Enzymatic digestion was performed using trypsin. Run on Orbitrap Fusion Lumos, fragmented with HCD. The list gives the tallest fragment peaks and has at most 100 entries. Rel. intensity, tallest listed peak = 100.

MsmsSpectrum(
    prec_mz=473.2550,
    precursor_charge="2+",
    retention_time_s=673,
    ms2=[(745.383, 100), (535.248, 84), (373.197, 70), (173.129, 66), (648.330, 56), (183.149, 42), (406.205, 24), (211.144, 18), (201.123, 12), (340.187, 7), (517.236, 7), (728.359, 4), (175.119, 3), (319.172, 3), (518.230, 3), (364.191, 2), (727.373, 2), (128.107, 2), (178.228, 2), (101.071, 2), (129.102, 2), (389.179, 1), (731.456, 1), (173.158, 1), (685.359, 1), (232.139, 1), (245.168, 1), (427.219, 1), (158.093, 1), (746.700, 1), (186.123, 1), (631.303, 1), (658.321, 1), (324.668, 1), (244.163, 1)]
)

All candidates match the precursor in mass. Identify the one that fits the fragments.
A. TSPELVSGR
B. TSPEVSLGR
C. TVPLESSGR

It is C, TVPLESSGR.

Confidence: 99%
Peak assignments: y1-NH3 158.09 | a2 173.13 | y1 175.12 | PL-CO internal 183.15 | b2 201.12 | PL internal 211.14 | y2 232.14 | y3 319.17 | y6²⁺ 324.67 | PLE internal 340.19 | y7-H2O²⁺ 364.19 | y7²⁺ 373.20 | y4-NH3 389.18 | y4 406.21 | PLES internal 427.22 | y5-H2O 517.24 | y5 535.25 | y6-NH3 631.30 | y6 648.33 | y7-H2O 727.37 | y7-NH3 728.36 | y7 745.38